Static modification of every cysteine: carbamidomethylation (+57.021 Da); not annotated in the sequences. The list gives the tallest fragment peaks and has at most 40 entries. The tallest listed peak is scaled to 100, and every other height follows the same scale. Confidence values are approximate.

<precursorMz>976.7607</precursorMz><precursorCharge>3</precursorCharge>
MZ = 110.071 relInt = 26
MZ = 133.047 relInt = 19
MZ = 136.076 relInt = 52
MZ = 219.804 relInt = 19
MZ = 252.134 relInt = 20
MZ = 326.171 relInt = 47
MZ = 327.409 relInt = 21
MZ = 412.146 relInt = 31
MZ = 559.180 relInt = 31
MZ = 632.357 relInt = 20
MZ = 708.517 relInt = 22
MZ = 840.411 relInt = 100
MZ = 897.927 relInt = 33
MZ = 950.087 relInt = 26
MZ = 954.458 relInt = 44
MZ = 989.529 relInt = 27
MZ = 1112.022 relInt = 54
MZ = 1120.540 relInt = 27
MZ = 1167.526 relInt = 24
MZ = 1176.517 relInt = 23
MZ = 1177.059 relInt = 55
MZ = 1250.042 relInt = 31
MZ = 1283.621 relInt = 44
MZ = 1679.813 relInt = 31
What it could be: {"EGNEM[Oxidation]EGEELDPLDAYMEEVKEEVK": 0.90}
PTMs: oxidation on M5 | Elemental formula: C122H190N28O51S2 | Monoisotopic mass: 2927.2576 Da | Explained intensity: 72% | Backbone bonds with an ion: 9 of 24 | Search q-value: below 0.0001 | Organism: Homo sapiens | Neutral mass: 2927.260 Da | Order taken from the database: E1-E4, M5-E6, G7-E9, P12-A15, E18-V20, K21-K25
Ions assigned:
MZ = 110.071 relInt = 26 ion = n/a
MZ = 133.047 relInt = 19 ion = n/a
MZ = 136.076 relInt = 52 ion = immonium Y
MZ = 219.804 relInt = 19 ion = n/a
MZ = 252.134 relInt = 20 ion = n/a
MZ = 326.171 relInt = 47 ion = internal-LDP
MZ = 327.409 relInt = 21 ion = n/a
MZ = 412.146 relInt = 31 ion = b4-H2O
MZ = 559.180 relInt = 31 ion = b5-H2O
MZ = 632.357 relInt = 20 ion = y5
MZ = 708.517 relInt = 22 ion = n/a
MZ = 840.411 relInt = 100 ion = y14++
MZ = 897.927 relInt = 33 ion = y15++
MZ = 950.087 relInt = 26 ion = n/a
MZ = 954.458 relInt = 44 ion = y16++
MZ = 989.529 relInt = 27 ion = y8
MZ = 1112.022 relInt = 54 ion = y19++
MZ = 1120.540 relInt = 27 ion = y9
MZ = 1167.526 relInt = 24 ion = y20-H2O++
MZ = 1176.517 relInt = 23 ion = n/a
MZ = 1177.059 relInt = 55 ion = n/a
MZ = 1250.042 relInt = 31 ion = y21++
MZ = 1283.621 relInt = 44 ion = y10
MZ = 1679.813 relInt = 31 ion = y14

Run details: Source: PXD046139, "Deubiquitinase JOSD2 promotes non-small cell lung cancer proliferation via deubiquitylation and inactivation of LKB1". Sample organism: Homo sapiens. Sample conditions: material: cell lysate affinity pull-down. Digestion: trypsin. Instrument and fragmentation method: Q Exactive Plus, HCD.